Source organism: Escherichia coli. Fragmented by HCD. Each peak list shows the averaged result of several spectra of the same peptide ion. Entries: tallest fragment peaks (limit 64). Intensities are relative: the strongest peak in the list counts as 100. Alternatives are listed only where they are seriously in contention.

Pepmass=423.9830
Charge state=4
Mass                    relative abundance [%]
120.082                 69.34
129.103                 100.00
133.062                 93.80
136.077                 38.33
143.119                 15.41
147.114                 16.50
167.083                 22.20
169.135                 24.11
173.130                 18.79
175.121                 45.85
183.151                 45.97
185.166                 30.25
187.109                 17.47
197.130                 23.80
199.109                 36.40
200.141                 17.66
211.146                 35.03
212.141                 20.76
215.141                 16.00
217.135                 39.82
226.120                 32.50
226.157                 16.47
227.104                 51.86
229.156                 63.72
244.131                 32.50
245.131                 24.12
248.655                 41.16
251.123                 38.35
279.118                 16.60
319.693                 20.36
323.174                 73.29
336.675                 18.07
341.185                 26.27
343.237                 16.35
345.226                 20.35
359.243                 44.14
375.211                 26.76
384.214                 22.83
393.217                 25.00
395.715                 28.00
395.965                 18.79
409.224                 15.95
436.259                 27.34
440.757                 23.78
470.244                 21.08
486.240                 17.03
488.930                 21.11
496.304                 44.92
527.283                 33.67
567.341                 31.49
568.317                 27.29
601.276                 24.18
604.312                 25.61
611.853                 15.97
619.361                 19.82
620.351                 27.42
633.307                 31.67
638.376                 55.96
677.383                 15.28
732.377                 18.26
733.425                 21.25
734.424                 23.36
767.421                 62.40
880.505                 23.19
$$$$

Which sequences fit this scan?
LPEMKDVIEAAHALR
Match probability: 99%

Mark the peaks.
767.42 is y7, 638.38 is y6, 183.15 is a2, 175.12 is y1, 496.30 is y4, 359.24 is y3, 248.66 is y4^2, 211.15 is b2, 527.28 is y14^3, 567.34 is y5, 395.72 is y14^4, 375.21 is y7-H2O^2, 601.28 is internal-PEMKD, 440.76 is y8^2, 880.51 is y8, 384.21 is y7^2, 319.69 is y6^2, 395.97 is y14^4 iso1, 486.24 is internal-PEMK, 611.85 is y11^2